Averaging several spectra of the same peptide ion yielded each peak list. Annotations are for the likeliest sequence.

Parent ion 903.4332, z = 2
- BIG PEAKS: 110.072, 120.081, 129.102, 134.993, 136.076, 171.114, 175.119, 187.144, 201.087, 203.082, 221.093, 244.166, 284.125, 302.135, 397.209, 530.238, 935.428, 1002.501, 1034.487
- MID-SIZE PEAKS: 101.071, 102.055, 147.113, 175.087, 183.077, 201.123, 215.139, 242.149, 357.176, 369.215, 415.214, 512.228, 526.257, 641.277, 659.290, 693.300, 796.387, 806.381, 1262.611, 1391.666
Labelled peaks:
- 221.09: y1 +W[Oxidation]
- 530.24: y4 +HTA
- 693.30: y5 +Y
- 806.38: y6 +L
- 935.43: y7 +E
- 1034.49: y8 +V
- 1262.61: y10 +DI
- 201.09: b2 +EA
- 302.14: b3 +T
- 659.29: b6 +LED
- 203.08: y1-H2O
- 512.23: y4-H2O
- 183.08: b2-H2O
- 284.13: b3-H2O
- 397.21: b4-H2O
- 526.26: b5-H2O
- 641.28: b6-H2O
- 102.06: a1
- 187.14: int. TL-CO
- 215.14: int. TL
- 415.21: int. ATLE
- 110.07: imm(H)
- 136.08: imm(Y)
Match: EATLEDIVELYHTAW[Oxidation] (confident)
Mods: oxidation on W15
Calculated mass: 1804.8519 Da
Bond coverage: 10 of 14
Protein: Lactaldehyde reductase (fucO, P0A9S1)
Position in protein: 368-382
Organism: Escherichia coli
Order not fixed by the main ion series: E1-A2, L4-E5, H12-A14

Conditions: Sample origin: Escherichia coli. Fragmentation was carried out by HCD.